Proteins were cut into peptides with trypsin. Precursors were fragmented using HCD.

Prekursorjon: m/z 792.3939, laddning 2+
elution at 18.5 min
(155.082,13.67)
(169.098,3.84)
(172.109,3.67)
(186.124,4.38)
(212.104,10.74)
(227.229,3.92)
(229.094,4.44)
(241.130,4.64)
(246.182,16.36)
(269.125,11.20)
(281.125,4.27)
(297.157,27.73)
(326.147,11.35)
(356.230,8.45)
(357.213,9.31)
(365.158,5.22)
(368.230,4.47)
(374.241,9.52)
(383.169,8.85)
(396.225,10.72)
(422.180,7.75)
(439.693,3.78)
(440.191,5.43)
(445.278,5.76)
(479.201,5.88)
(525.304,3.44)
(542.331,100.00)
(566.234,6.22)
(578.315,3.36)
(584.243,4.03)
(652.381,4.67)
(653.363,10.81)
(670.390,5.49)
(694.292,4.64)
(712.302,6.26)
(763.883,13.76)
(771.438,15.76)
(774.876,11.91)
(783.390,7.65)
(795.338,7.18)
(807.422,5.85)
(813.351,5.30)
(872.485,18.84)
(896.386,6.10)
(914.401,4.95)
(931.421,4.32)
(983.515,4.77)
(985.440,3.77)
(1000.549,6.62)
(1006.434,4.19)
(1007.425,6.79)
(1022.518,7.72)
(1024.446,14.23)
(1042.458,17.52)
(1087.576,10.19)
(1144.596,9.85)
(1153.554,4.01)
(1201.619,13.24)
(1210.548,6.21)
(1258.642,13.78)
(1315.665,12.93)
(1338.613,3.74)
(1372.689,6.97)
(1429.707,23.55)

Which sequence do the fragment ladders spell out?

The precursor at m/z 792.3939, charge 2+, has a neutral mass of 1582.773 Da.

y ladder, starting at 19.018 for water plus a proton, read from the C-terminus:
y2 246.182: +227.164 = tentatively K + V, order unknown
y3 374.241: +128.059 = Q
y4 445.278: +71.037 = A
y5 542.331: +97.053 = P
y6 670.390: +128.059 = Q
y7 771.438: +101.048 = T
y8 872.485: +101.047 = T
y9 1000.549: +128.064 = Q
y10 1087.576: +87.027 = S
y11 1144.596: +57.020 = G
y12 1201.619: +57.023 = G
y13 1258.642: +57.023 = G
y14 1315.665: +57.023 = G
y15 1372.689: +57.024 = G
y16 1429.707: +57.018 = G
Taking the last y ion from MH+ leaves 154.07 = tentatively G + P, order unknown

Take a proton (1.007) as the start and read the b series from the N-terminus:
b2 155.082: +154.075 = tentatively G + P, order unknown
b3 212.104: +57.022 = G
b4 269.125: +57.021 = G
b5 326.147: +57.022 = G
b6 383.169: +57.022 = G
b7 440.191: +57.022 = G
b9 584.243: +144.052 = tentatively G + S, order unknown
b10 712.302: +128.059 = Q
b11 813.351: +101.049 = T
b12 914.401: +101.050 = T
b13 1042.458: +128.057 = Q
b15 1210.548: +168.090 = tentatively A + P, order unknown
b16 1338.613: +128.065 = Q
From the last b ion to the whole peptide (MH+, less water): 227.16 = tentatively A + R, or K + V, order unknown

These singly charged ions give only part of the sequence: [gap 154.075]GGGGGGSQTTQPAQ[gap 227.164].

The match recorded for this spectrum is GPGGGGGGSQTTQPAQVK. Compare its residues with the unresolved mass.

154.075 Da is GP, whose residues add up to 154.074.
227.164 Da is VK, whose residues add up to 227.163.
Its calculated mass is 1582.770 Da, and the precursor gives 1582.773.

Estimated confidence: confident
Ions assigned: {"542.331": "y5", "297.157": "internal-QPA", "1429.707": "y16", "872.485": "y8", "1042.458": "b13", "246.182": "y2", "771.438": "y7", "1024.446": "b13-H2O", "1258.642": "y13", "763.883": "y17++", "155.082": "b2", "1201.619": "y12", "1315.665": "y14", "326.147": "b5", "269.125": "b4", "653.363": "y6-NH3", "212.104": "b3", "396.225": "internal-PAQV", "1087.576": "y10", "1144.596": "y11", "374.241": "y3", "357.213": "y3-NH3", "383.169": "b6", "356.230": "y3-H2O", "422.180": "b7-H2O", "783.390": "prec-H2O++", "795.338": "b11-H2O", "1372.689": "y15", "1000.549": "y9", "712.302": "b10", "566.234": "b9-H2O", "1210.548": "b15", "896.386": "b12-H2O", "479.201": "b8-H2O", "445.278": "y4", "670.390": "y6", "440.191": "b7", "813.351": "b11", "365.158": "b6-H2O", "914.401": "b12", "983.515": "y9-NH3", "694.292": "b10-H2O", "241.130": "a4", "229.094": "internal-GGGG", "584.243": "b9", "169.098": "internal-PA", "1338.613": "b16", "525.304": "y5-NH3"}